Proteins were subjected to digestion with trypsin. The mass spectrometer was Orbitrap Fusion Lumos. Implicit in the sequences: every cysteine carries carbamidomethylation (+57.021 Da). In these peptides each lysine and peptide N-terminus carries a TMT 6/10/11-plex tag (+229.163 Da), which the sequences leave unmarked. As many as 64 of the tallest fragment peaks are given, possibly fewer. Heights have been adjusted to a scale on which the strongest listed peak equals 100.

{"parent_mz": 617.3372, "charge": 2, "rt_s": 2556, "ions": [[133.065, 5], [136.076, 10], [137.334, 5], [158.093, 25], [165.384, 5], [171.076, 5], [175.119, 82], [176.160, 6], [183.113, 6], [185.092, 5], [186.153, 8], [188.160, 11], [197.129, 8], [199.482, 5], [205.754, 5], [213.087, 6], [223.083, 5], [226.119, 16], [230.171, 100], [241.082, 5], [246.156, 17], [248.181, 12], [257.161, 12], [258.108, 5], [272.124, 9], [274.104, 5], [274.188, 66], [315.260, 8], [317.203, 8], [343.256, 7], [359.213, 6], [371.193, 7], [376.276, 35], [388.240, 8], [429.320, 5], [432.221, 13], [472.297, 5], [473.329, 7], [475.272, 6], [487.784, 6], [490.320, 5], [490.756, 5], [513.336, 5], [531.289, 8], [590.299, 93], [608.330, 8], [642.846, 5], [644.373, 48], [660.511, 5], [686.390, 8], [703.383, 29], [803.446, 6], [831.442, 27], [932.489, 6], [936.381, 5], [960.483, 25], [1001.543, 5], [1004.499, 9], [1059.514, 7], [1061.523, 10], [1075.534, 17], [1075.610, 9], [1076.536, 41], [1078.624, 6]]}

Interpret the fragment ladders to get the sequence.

The 2+ precursor ion, m/z 617.3372, has neutral mass 1232.660 Da.

y series from the C-terminal end, starting value H2O + H+ (19.018):
y1 175.119: +156.101 = R
y2 274.188: +99.069 = V
y4 531.289: +257.101 = a gap consistent with A + W, or C(+57.02) + P, or E + Q
y5 644.373: +113.084 = L/I
Going from the last y ion to the whole peptide (MH+): 589.29 = residues not identified by this step

Reading from the N-terminal end, the b series starts at a proton (1.007):
b1 317.203: +316.196 = S with the terminal +229.16
b2 388.240: +71.037 = A
b3 475.272: +87.032 = S
b4 590.299: +115.027 = D
b5 703.383: +113.084 = L/I
b6 831.442: +128.059 = Q
b7 960.483: +129.041 = E
Spacing between the final b ion and MH+ minus water: 255.17 = a gap consistent with R + V

Match: SASDLQEVR, calculated mass 1232.656 Da. The steps do not tell L from I, so the letters chosen there are not shown by the ladders.

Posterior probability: 0.99
Explained peaks:
158.093 y(1)-NH3
175.119 y(1)
230.171 intact tag
257.161 y(2)-NH3
258.108 int(QE)
274.104 int(ASD)
274.188 y(2)
317.203 b(1)
371.193 int(LQE)
388.240 b(2)
475.272 b(3)
531.289 y(4)
590.299 b(4)
608.330 p-H2O(2+)
644.373 y(5)
703.383 b(5)
803.446 a(6)
831.442 b(6)
932.489 a(7)
960.483 b(7)